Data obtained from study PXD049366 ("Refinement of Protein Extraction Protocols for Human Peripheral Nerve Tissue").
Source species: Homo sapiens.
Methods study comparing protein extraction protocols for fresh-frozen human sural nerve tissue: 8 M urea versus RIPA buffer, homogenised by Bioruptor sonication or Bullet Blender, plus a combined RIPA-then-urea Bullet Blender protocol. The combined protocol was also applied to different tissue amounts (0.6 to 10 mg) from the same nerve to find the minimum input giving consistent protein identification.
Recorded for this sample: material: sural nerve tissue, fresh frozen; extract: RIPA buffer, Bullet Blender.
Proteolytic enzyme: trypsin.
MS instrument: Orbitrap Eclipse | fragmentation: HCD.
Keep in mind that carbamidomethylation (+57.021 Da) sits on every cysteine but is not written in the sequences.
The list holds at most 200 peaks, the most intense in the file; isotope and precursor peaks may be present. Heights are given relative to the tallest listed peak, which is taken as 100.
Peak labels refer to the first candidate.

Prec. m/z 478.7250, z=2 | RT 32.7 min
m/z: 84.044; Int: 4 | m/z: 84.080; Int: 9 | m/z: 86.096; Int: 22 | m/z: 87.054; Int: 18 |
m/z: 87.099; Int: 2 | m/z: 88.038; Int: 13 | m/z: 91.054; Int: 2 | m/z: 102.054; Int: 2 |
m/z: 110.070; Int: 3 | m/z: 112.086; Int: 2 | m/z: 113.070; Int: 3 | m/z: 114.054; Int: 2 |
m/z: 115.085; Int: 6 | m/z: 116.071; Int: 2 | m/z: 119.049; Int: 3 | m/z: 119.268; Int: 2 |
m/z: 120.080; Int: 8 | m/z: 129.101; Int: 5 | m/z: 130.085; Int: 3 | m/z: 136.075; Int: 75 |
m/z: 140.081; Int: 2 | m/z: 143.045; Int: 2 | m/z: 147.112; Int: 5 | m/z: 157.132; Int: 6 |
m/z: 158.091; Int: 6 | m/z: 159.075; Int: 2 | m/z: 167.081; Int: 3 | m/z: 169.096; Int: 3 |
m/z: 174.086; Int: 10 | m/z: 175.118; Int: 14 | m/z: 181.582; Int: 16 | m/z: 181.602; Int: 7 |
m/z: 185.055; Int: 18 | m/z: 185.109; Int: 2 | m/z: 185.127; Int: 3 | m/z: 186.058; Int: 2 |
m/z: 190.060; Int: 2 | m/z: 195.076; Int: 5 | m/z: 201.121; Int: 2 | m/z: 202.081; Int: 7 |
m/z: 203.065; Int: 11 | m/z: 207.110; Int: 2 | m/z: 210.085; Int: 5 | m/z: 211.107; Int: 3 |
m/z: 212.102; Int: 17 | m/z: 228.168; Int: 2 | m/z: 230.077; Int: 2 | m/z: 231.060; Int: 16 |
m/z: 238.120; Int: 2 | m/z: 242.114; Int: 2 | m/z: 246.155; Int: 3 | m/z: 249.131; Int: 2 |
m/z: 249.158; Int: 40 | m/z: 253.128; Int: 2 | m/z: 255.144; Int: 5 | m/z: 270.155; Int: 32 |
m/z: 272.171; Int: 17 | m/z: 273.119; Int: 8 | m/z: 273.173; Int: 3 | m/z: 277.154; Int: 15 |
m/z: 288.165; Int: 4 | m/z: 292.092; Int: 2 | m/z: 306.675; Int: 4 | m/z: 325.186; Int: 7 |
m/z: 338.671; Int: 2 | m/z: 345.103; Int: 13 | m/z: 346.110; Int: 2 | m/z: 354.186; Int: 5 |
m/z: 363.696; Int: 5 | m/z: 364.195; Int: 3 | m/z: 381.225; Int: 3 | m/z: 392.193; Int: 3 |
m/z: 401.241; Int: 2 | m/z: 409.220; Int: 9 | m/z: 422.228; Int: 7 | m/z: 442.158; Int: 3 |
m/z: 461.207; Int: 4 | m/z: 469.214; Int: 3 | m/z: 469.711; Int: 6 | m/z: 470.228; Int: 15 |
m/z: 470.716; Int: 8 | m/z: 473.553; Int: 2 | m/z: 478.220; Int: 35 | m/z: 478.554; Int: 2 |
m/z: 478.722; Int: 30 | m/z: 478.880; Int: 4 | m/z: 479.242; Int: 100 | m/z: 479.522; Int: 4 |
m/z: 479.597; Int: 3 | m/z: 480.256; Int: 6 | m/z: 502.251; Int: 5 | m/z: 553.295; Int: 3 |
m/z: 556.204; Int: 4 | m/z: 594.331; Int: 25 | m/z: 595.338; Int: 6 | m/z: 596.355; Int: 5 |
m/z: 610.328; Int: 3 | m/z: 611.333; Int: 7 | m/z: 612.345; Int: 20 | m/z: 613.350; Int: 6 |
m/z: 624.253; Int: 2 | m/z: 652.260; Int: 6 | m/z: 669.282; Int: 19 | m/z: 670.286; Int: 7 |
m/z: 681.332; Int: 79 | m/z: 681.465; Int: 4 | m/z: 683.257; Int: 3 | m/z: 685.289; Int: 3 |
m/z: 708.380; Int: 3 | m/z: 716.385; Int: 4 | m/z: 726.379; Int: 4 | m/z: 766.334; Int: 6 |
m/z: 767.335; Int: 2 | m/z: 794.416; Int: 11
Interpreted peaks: immonium L/I 86.096; immonium N 87.054; immonium L/I iso1 87.099; a1 88.038; immonium R-NH3 112.086; y1-NH3 158.091; y1 175.118; a2 203.065; b2 231.060; y2-NH3 255.144; y2 272.171; y2 iso1 273.173; y5^2 306.675; b3 345.103; b3 iso1 346.110; y6^2 363.696; y6^2 iso1 364.195; p^2 478.722; y5 612.345; y5 iso1 613.350; y6 726.379
Candidates, best first:
  DDNP[Oxidation]NLPR | 50%
  DDNPNLP[Oxidation]R | 10%
Neutral mass: 955.435 Da